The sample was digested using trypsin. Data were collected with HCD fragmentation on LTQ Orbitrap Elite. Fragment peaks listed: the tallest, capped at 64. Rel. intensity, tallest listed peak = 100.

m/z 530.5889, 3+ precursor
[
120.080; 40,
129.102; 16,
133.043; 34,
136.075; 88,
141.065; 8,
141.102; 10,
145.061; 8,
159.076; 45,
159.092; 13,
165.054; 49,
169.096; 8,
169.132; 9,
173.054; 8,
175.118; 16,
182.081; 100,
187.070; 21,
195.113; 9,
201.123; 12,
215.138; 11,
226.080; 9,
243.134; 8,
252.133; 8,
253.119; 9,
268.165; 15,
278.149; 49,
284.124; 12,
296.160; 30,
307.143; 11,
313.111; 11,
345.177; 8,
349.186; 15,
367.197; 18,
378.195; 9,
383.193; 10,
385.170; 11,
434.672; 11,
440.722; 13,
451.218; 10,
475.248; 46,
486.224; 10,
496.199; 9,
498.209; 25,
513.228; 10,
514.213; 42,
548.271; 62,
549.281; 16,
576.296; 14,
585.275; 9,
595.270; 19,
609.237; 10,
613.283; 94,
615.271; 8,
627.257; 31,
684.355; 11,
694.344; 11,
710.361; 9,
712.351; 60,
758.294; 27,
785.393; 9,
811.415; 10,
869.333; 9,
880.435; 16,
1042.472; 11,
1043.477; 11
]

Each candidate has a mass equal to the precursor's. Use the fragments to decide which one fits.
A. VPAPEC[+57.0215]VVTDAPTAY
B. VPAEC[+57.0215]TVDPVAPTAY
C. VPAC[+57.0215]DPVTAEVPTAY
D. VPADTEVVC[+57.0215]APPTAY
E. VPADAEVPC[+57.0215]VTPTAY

Chosen: D (VPADTEVVC[+57.0215]APPTAY).

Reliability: 99%
Matched peaks:
133.043	Imm-C(cam)
136.075	Imm-Y
169.132	a2
182.081	y1
253.119	y2
268.165	b3
278.149	internal-PPT-H2O
284.124	internal-PAD
296.160	internal-PPT
367.197	internal-APPT
383.193	b4
385.170	internal-PADT
451.218	y4
514.213	internal-PADTE
548.271	y5
595.270	b6-H2O
613.283	b6
684.355	a7
694.344	b7-H2O
712.351	b7
811.415	b8